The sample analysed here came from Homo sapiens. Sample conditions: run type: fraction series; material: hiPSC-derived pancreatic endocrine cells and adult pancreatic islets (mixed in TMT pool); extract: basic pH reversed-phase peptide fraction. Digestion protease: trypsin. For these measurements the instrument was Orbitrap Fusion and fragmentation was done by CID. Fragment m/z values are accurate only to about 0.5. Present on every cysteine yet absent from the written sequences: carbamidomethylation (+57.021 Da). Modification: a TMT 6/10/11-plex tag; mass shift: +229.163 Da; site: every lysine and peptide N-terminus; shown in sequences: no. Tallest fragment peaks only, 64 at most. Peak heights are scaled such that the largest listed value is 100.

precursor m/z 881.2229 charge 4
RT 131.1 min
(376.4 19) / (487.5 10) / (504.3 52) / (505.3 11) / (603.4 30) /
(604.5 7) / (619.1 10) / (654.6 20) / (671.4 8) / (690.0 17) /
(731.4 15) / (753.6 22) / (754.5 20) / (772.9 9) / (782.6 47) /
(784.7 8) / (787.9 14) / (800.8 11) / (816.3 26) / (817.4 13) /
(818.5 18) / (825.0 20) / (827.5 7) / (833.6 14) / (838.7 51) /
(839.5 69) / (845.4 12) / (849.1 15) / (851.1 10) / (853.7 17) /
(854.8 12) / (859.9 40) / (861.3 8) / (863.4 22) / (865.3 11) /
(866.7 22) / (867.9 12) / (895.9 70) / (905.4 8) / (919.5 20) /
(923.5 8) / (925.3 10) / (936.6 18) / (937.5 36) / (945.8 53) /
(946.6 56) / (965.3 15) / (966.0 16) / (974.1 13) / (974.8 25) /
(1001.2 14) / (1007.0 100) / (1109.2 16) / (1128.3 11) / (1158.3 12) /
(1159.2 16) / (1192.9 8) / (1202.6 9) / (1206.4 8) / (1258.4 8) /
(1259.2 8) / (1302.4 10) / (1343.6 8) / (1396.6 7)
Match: QQHEQLNEAAQGILTGPGDVSLSTSQVQK
Chance of being right: 0.99
Close rivals: none in contention
Theoretical neutral mass: 3520.8527 Da
Matched intensity: 37%
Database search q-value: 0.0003
Order taken from the database: Q1-E8, Q11-G12, P17-D19, V20-S23
Peak identities: y1 at 376.4 | y2 at 504.3 | y2 13C at 505.3 | y3 at 603.4 | y3 13C at 604.5 | b8++ at 619.1 | b9++ at 654.6 | b10++ at 690.0 | y4 at 731.4 | b12++ at 782.6 | y5 at 818.5 | b5-NH3 at 863.4 | b14++ at 895.9 | y6 at 919.5 | y16++ at 923.5 | b15++ at 945.8 | b16++ at 974.8 | b19++ at 1109.2 | b23++ at 1302.4 | b24-H2O++ at 1343.6 | b25++ at 1396.6